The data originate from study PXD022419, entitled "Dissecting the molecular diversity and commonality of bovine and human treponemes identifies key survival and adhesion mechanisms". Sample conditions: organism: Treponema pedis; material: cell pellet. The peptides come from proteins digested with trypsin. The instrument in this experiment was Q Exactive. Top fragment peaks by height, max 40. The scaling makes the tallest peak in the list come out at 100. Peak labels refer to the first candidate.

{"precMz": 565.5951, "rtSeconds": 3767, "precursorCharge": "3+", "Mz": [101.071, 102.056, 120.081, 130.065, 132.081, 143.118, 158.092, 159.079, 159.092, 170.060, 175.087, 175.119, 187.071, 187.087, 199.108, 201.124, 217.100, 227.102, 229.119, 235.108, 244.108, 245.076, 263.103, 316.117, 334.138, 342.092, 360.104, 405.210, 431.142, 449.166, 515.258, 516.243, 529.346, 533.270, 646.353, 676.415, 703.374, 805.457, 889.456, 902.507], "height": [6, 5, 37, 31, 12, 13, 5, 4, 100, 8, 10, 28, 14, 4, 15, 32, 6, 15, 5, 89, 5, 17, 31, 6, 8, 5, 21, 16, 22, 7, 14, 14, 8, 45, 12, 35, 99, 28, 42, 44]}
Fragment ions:
175.12 y1
405.21 y3
533.27 y4
646.35 y5
703.37 y6
889.46 y7
263.10 b2
334.14 b3
449.17 b4
158.09 y1-17
515.26 y4-18
516.24 y4-17
235.11 a2
187.07 int AD
244.11 int WG
245.08 int DE
342.09 int DED-18
360.10 int DED
431.14 int ADED
101.07 imm(Q)
102.06 imm(E)
120.08 imm(F)
159.09 imm(W)
Proposed sequence: DFADEDIWGIQTER
Assignment confidence: 99%
Mods: none
Chemical formula: C74H107N19O27
Bonds covered: 9 of 13
Neutral mass: 1693.763 Da
Order taken from the database: D1-F2, E5-I7, T12-E13
Probable second peptide in the scan: DIPEFLQLR (2+, m/z 565.81): b2 229.12, y4 529.35, y5 676.42, y6 805.46, y7 902.51